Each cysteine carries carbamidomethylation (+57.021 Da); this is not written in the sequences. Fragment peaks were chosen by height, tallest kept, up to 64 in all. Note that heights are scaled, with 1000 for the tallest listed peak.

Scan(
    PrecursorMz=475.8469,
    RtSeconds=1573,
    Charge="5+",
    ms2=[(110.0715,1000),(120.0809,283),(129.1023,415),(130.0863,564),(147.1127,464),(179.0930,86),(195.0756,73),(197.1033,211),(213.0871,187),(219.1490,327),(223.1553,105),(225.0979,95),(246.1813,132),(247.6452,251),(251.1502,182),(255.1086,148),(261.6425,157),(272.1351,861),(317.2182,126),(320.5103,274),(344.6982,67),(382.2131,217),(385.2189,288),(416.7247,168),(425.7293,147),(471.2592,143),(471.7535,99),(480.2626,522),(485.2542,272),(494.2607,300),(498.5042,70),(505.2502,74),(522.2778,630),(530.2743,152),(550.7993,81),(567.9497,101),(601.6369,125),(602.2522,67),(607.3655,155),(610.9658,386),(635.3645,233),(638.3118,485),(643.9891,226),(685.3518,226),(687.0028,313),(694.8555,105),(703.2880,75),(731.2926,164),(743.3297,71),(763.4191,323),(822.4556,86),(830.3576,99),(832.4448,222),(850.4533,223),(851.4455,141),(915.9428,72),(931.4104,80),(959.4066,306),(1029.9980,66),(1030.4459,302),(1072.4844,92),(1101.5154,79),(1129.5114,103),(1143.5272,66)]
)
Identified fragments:
147.1127 → y1 +K
246.1813 → y2 +V
317.2182 → y3 +A
530.2743 → y9(2+)
638.3118 → y11(2+) +SE
694.8555 → y12(2+) +I
272.1351 → b2 +RD
385.2189 → b3 +L
522.2778 → b4 +H
261.6425 → b4(2+)
635.3645 → b5 +I
763.4191 → b6 +Q
382.2131 → b6(2+)
850.4533 → b7 +S
425.7293 → b7(2+)
494.2607 → b8(2+) +H
550.7993 → b9(2+) +I
567.9497 → b14(3+)
915.9428 → b15(2+) +E
610.9658 → b15(3+)
643.9891 → b16(3+) +V
1029.9980 → b17(2+) +E
687.0028 → b17(3+)
129.1023 → y1-18
130.0863 → y1-17
255.1086 → b2-17
505.2502 → b4-17
832.4448 → b7-18
416.7247 → b7-18(2+)
485.2542 → b8-18(2+)
607.3655 → a5
822.4556 → a7
197.1033 → int(SH-28)
223.1553 → int(LH-28)
225.0979 → int(SH)
251.1502 → int(LH)
110.0715 → immonium H
Ranking:
- RDLHIQSHISENRDEVEAVK (0.99)
PTMs: none
Formula: C99H163N33O35
Intensity explained: 69%
Bond coverage: 15 of 19
Source protein: Guanine deaminase (GDA, Q9Y2T3)
Position in protein: 233-252
Protein's organism: Homo sapiens
Precursor neutral mass: 2374.198 Da

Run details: Species of origin: Homo sapiens. Peptide fragmentation: HCD.